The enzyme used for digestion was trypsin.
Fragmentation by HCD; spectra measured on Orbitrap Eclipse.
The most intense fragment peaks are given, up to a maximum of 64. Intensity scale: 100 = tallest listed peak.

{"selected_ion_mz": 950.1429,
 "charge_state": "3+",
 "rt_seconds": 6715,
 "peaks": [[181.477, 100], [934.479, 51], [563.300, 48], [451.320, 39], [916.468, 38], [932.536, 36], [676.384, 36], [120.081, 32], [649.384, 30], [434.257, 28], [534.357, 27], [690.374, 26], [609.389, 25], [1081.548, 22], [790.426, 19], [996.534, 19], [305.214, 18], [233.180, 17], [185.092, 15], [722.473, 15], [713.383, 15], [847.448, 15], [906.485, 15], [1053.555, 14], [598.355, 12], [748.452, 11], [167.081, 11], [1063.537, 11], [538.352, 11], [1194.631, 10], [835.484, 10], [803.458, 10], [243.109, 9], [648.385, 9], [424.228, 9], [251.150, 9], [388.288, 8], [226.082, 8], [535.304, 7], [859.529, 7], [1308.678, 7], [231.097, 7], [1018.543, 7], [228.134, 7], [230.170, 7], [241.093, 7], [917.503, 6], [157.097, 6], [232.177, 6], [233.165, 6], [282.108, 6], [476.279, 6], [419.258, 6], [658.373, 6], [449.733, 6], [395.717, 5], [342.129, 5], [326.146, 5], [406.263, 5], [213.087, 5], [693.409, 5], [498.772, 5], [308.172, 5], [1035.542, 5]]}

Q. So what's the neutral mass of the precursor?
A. By the relation M = (m/z − 1.00728) × 3, M is 2847.407 Da.

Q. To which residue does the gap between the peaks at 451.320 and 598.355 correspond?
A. The distance between the peaks is 147.035, which fits the residue mass of methionine (M) with oxidation, 147.035.

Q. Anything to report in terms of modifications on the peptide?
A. Yes, the peptide is modified: a TMTpro tag on the N-terminus, oxidation on M19 and a TMTpro tag on K20.

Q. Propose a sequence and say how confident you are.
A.
* [TMTpro]-EELNGSFLNQTEADPSVDM[Oxidation]K[TMTpro] [99%]

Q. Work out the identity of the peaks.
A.
934.479 → b6
563.300 → b2
451.320 → y1
916.468 → b6-H2O
932.536 → y6-CH4SO
676.384 → b3
120.081 → F immonium
649.384 → y3-CH4SO
434.257 → b1
534.357 → y2-CH4SO
1081.548 → b7
790.426 → b4
996.534 → y6
305.214 → cleaved tag
185.092 → int(PS)
713.383 → y3
847.448 → b5
906.485 → a6
1053.555 → a7
598.355 → y2
748.452 → y4-CH4SO
167.081 → int(PS-H2O)
1063.537 → b7-H2O
1194.631 → b8
835.484 → y5-CH4SO
243.109 → int(NQ)
648.385 → a3
535.304 → a2
1308.678 → b9
231.097 → int(TE)
228.134 → int(LN)
157.097 → int(PS-CO)
658.373 → b3-H2O
406.263 → a1
213.087 → int(DP)
498.772 → y6^2+

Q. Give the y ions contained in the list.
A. y1, y2, y3 and y6.

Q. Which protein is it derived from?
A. Serine/arginine repetitive matrix protein 2 (Srrm2, Q8BTI8, Mus musculus), residues 1310 to 1329.